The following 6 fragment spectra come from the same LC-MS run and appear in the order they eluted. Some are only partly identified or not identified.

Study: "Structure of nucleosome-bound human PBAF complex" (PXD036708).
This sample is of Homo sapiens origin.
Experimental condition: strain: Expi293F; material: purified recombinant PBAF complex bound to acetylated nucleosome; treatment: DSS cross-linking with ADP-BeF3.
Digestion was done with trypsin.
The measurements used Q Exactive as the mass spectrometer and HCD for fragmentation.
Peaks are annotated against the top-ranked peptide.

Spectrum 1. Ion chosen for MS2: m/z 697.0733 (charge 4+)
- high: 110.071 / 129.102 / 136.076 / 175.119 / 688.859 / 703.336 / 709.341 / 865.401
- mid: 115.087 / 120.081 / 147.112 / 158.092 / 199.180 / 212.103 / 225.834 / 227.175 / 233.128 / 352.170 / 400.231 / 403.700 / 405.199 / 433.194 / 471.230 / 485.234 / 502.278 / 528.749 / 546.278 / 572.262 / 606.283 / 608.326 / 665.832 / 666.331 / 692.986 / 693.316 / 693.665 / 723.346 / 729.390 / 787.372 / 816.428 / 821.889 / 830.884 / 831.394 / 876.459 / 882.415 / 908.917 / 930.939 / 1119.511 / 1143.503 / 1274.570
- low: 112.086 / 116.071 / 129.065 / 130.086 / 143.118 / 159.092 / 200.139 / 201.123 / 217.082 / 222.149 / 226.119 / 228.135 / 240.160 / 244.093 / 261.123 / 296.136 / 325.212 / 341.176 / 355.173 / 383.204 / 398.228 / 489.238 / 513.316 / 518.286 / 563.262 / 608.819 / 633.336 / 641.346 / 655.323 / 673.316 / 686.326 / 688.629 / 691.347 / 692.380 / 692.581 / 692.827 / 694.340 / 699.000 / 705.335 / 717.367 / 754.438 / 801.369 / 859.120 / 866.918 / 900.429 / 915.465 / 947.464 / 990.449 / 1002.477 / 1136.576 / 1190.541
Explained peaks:
- 175.119: y(1) +R
- 502.278: y(4) +PVM
- 608.326: y(9)²⁺
- 665.832: y(10)²⁺ +D
- 723.346: y(11)²⁺ +D
- 787.372: y(12)²⁺ +Q
- 821.889: y(13)²⁺ +S[Dehydrated]
- 865.401: y(14)²⁺ +S
- 908.917: y(15)²⁺ +S
- 606.283: y(15)³⁺
- 990.449: y(16)²⁺ +Y
- 692.986: y(17)³⁺ +P
- 296.136: b(3) +ASH
- 433.194: b(4) +H
- 546.278: b(5) +I
- 709.341: b(6) +Y
- 355.173: b(6)²⁺
- 403.700: b(7)²⁺ +P
- 485.234: b(8)²⁺ +Y
- 528.749: b(9)²⁺ +S
- 572.262: b(10)²⁺ +S
- 158.092: y(1)-NH3
- 754.438: y(6)-NH3
- 563.262: b(10)-H2O²⁺
- 405.199: a(4)
- 518.286: a(5)
- 692.581: p-H2O⁴⁺
- 692.827: p-NH3⁴⁺
- 244.093: internal SSS[Dehydrated]
- 110.071: imm(H)
- 112.086: imm(R-NH3)
- 136.076: imm(Y)
- 159.092: imm(W)
- 666.331: y(10)²⁺+i
- 693.316: y(17)³⁺+i
Sequence: ASHHIYPYSSS[Dehydrated]QDDEEWLRPVMR (confidence 0.65); or ASHHIYPYSS[Dehydrated]SQDDEEWLRPVMR (confidence 0.25)

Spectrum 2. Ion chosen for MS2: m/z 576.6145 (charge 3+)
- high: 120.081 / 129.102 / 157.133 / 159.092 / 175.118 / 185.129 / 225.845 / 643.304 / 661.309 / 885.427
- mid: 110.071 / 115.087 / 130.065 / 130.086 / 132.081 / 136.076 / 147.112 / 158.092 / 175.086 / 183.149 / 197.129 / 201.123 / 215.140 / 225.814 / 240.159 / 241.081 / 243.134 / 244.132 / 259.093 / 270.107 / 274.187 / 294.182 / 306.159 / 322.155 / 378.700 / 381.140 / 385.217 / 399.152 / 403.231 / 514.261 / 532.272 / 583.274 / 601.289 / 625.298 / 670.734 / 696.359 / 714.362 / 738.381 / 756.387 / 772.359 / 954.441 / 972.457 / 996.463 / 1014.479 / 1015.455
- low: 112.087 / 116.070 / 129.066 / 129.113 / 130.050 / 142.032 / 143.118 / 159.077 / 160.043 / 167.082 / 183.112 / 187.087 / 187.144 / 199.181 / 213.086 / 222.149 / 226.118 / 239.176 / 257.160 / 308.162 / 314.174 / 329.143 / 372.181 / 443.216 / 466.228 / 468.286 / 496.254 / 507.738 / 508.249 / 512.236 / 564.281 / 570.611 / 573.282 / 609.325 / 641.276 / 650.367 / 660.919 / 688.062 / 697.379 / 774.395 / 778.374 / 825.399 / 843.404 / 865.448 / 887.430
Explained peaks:
- 175.118: y(1) +R
- 274.187: y(2) +V
- 403.231: y(3) +E
- 532.272: y(4) +E
- 643.304: y(5) +E[Dehydrated]
- 322.155: y(5)²⁺
- 756.387: y(6) +I
- 378.700: y(6)²⁺
- 885.427: y(7) +E
- 1014.479: y(8) +E
- 507.738: y(8)²⁺
- 564.281: y(9)²⁺ +L
- 772.359: y(13)²⁺
- 185.129: b(2) +AI
- 314.174: b(3) +E
- 443.216: b(4) +E
- 601.289: b(6) +GT
- 714.362: b(7) +L
- 843.404: b(8) +E
- 972.457: b(9) +E
- 158.092: y(1)-NH3
- 257.160: y(2)-NH3
- 385.217: y(3)-H2O
- 514.261: y(4)-H2O
- 625.298: y(5)-H2O
- 738.381: y(6)-H2O
- 996.463: y(8)-H2O
- 583.274: b(6)-H2O
- 696.359: b(7)-H2O
- 825.399: b(8)-H2O
- 954.441: b(9)-H2O
- 157.133: a(2)
- 570.611: p-H2O³⁺
- 159.077: internal GT
- 187.144: internal TL-CO
- 197.129: internal TL-H2O
- 213.086: internal E[Dehydrated]E-CO
- 215.140: internal TL
- 241.081: internal E[Dehydrated]E
- 243.134: internal IE
- 259.093: internal EE
- 112.087: imm(R-NH3)
- 129.113: imm(R)
Sequence: AIEEGTLEEIE[Dehydrated]EEVR (confidence 0.50); or AIEEGTLEEIEE[Dehydrated]EVR (confidence 0.30); or AIEEGTLEEIEEE[Dehydrated]VR (confidence 0.10)

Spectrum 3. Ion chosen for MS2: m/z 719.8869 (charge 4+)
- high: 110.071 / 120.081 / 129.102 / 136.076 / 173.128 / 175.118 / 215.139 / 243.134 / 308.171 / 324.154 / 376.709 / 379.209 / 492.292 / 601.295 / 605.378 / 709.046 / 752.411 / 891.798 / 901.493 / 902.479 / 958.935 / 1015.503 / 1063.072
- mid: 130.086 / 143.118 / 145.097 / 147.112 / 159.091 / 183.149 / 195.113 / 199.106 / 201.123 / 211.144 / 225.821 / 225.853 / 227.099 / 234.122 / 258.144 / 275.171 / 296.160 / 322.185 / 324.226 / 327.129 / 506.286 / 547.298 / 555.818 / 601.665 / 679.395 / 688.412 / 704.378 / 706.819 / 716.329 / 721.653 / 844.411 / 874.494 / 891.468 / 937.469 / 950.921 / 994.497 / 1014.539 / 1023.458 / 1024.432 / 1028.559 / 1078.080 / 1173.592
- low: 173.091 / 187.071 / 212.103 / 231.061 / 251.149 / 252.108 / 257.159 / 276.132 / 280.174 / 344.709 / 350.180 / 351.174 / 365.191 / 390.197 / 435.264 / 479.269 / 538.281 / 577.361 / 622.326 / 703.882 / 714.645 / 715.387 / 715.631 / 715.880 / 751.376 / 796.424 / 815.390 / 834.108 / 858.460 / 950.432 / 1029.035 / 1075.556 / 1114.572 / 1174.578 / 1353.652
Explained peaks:
- 147.112: y(1) +K
- 275.171: y(2) +Q
- 390.197: y(3) +D
- 601.295: y(5) +PN
- 815.390: y(7) +VD
- 1015.503: y(9) +IS
- 1114.572: y(10) +V
- 796.424: y(14)²⁺
- 901.493: y(16)²⁺ +PI
- 1014.539: y(18)²⁺ +PE
- 1063.072: y(19)²⁺ +P
- 709.046: y(19)³⁺
- 308.171: b(2) +[Carbamidomethyl]-LH
- 379.209: b(3) +A
- 492.292: b(4) +L
- 605.378: b(5) +L
- 752.411: b(6) +M[Oxidation]
- 376.709: b(6)²⁺
- 1075.556: b(9) +PPE
- 538.281: b(9)²⁺
- 129.102: y(1)-H2O
- 130.086: y(1)-NH3
- 257.159: y(2)-H2O
- 258.144: y(2)-NH3
- 688.412: b(6)-CH4SO
- 143.118: a(1)
- 280.174: a(2)
- 715.387: p-H2O⁴⁺
- 715.631: p-NH3⁴⁺
- 173.128: internal IS-CO
- 183.149: internal PI-CO
- 195.113: internal PP
- 201.123: internal IS
- 211.144: internal PI
- 212.103: internal PN
- 252.108: internal NH
- 322.185: internal HAL
- 324.154: internal PPE
- 324.226: internal PII
- 327.129: internal DPN
- 351.174: internal NHV
- 365.191: internal INH
- 110.071: imm(H)
- 715.880: p-NH3⁴⁺+i
Sequence: [Carbamidomethyl]-LHALLM[Oxidation]PPEPIIINHVISVDPNDQK (confidence 0.60); or LH[Carbamidomethyl]ALLM[Oxidation]PPEPIIINHVISVDPNDQK (confidence 0.15)

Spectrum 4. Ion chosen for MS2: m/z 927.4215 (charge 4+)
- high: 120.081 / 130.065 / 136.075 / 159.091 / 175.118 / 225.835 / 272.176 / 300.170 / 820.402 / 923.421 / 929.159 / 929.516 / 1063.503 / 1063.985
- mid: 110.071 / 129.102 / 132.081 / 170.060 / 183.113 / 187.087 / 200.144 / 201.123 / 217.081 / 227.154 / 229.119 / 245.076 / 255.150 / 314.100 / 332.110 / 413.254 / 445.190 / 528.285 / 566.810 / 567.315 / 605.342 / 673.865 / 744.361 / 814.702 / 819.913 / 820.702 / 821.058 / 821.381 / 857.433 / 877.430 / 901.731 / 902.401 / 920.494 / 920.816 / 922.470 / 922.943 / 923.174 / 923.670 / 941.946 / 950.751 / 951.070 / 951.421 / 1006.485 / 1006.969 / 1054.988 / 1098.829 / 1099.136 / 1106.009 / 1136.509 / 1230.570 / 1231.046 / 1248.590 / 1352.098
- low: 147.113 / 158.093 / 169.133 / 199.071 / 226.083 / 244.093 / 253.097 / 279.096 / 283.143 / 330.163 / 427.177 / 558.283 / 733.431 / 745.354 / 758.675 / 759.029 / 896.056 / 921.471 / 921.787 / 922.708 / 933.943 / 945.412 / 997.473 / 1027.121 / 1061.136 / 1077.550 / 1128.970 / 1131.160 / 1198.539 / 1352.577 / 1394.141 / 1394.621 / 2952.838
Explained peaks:
- 175.118: y(1) +R
- 605.342: y(5)
- 733.431: y(6) +K
- 566.810: y(9)²⁺ +ENR
- 673.865: y(11)²⁺ +VD
- 819.913: y(13)²⁺ +YE
- 877.430: y(14)²⁺ +D
- 941.946: y(15)²⁺ +E
- 1006.485: y(16)²⁺ +E
- 1063.985: y(17)²⁺ +N[Deamidated]
- 758.675: y(18)³⁺ +M[Oxidation]
- 820.702: y(19)³⁺ +W
- 1352.098: y(21)²⁺ +NE
- 901.731: y(21)³⁺
- 950.751: y(22)³⁺ +F
- 1098.829: y(26)³⁺
- 1136.509: y(27)³⁺ +L
- 300.170: b(2) +WI
- 413.254: b(3) +L
- 528.285: b(4) +D
- 744.361: b(6) +TD
- 857.433: b(7) +I
- 158.093: y(1)-NH3
- 997.473: y(16)-H2O²⁺
- 1054.988: y(17)-H2O²⁺
- 1128.970: y(18)-NH3²⁺
- 1230.570: b(10)-NH3
- 272.176: a(2)
- 923.174: p-NH3⁴⁺
- 199.071: internal DT-H2O
- 201.123: internal LD-CO
- 217.081: internal DT
- 226.083: internal NE-H2O
- 229.119: internal LD
- 244.093: internal NE
- 245.076: internal N[Deamidated]E
- 279.096: internal DY
- 314.100: internal DTD-H2O
- 332.110: internal DTD
- 445.190: internal LDTD
- 120.081: imm(F)
- 136.075: imm(Y)
- 159.091: imm(W)
- 923.421: p-NH3⁴⁺+i
- 923.670: p-NH3⁴⁺+2i
Sequence: WILDTDIFNEWM[Oxidation]N[Deamidated]EEDYEVDENRKPVSFR (confidence 0.55); or WILDTDIFN[Deamidated]EWM[Oxidation]NEEDYEVDENRKPVSFR (confidence 0.25); or WILDTDIFNEWM[Oxidation]NEEDYEVDENRKPVSFR as its M+1 isotope (confidence 0.15)

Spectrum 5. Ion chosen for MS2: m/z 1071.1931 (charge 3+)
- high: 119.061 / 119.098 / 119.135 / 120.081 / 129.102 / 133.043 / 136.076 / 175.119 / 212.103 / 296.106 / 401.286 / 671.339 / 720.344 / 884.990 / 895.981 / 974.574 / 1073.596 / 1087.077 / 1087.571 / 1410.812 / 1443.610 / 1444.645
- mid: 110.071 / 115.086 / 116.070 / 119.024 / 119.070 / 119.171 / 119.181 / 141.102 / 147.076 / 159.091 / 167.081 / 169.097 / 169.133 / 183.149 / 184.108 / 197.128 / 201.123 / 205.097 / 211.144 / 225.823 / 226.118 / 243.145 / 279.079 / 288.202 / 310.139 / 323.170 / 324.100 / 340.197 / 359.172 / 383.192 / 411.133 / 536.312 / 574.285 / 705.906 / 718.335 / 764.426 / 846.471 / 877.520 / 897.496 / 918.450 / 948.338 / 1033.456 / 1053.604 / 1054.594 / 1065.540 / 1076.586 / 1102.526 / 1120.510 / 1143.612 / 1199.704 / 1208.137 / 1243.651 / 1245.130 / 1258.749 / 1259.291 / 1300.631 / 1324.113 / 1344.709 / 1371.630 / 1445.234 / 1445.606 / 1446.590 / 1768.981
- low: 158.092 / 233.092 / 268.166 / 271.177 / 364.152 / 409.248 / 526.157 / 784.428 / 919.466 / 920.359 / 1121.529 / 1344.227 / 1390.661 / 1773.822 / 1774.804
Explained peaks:
- 175.119: y(1) +R
- 288.202: y(2) +I
- 401.286: y(3) +I
- 764.426: y(6) +TFD
- 877.520: y(7) +L
- 974.574: y(8) +P
- 536.312: y(9)²⁺ +P
- 1199.704: y(10) +K
- 1410.812: y(12) +PN
- 705.906: y(12)²⁺
- 1768.981: y(15) +PNF
- 884.990: y(15)²⁺
- 1087.077: y(19)²⁺
- 1143.612: y(20)²⁺ +I
- 1208.137: y(21)²⁺ +E
- 1243.651: y(22)²⁺ +A
- 324.100: b(2) +C[Carbamidomethyl]Y
- 411.133: b(3) +S
- 526.157: b(4) +D
- 1443.610: b(13)
- 158.092: y(1)-NH3
- 271.177: y(2)-NH3
- 1053.604: y(9)-H2O
- 1054.594: y(9)-NH3
- 133.043: a(1)
- 296.106: a(2)
- 268.166: internal PAV
- 340.197: internal PNK
- 359.172: internal PNF
- 364.152: internal TFD
- 574.285: internal PLTFD
- 671.339: internal PPLTFD
- 120.081: imm(F)
- 136.076: imm(Y)
- 1087.571: y(19)²⁺+i
Sequence: C[Carbamidomethyl]YSDSLAEIPAVDPNFPNKPPLTFDIIR, carrying a sodium ion in place of a proton (+21.982 Da) at an undetermined site (confidence 0.90)

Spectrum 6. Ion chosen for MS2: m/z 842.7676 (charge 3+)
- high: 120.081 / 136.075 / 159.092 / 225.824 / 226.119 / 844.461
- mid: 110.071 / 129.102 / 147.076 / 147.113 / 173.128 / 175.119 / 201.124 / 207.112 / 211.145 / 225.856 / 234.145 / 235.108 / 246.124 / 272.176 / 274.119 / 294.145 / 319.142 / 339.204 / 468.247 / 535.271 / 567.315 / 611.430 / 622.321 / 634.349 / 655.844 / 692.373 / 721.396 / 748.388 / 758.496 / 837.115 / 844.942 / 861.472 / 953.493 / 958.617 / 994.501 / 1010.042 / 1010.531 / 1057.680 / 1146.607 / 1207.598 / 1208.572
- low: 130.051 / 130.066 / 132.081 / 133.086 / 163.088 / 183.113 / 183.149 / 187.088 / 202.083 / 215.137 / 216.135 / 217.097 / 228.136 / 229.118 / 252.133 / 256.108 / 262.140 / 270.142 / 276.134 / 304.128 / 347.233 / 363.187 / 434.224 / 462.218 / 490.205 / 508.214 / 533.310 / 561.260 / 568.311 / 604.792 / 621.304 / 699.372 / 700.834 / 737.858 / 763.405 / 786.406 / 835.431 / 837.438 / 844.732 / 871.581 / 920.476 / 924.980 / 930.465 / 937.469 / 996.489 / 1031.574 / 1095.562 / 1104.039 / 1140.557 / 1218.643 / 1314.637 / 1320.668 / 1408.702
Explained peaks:
- 147.113: y(1) +K
- 234.145: y(2) +S
- 347.233: y(3) +I
- 533.310: y(4) +W
- 920.476: y(7) +QQM
- 1207.598: y(10) +GT[Dehydrated]F
- 1320.668: y(11) +L
- 924.980: y(17)²⁺
- 953.493: y(18)²⁺ +G
- 1010.042: y(19)²⁺ +I
- 1146.607: y(21)²⁺ +SW
- 235.108: b(2) +FS
- 508.214: b(4) +SW
- 621.304: b(5) +I
- 129.102: y(1)-H2O
- 216.135: y(2)-H2O
- 844.461: y(15)-NH3²⁺
- 217.097: b(2)-H2O
- 304.128: b(3)-H2O
- 490.205: b(4)-H2O
- 207.112: a(2)
- 294.145: a(3)
- 202.083: internal GGS
- 228.136: internal IGG
- 120.081: imm(F)
- 159.092: imm(W)
Sequence: FSSWIGGSILASLGT[Dehydrated]FQQMWISK (confidence 0.65); or FSSWIGGS[Dehydrated]ILASLGTFQQMWISK (confidence 0.10); or FSSWIGGSILAS[Dehydrated]LGTFQQMWISK (confidence 0.10)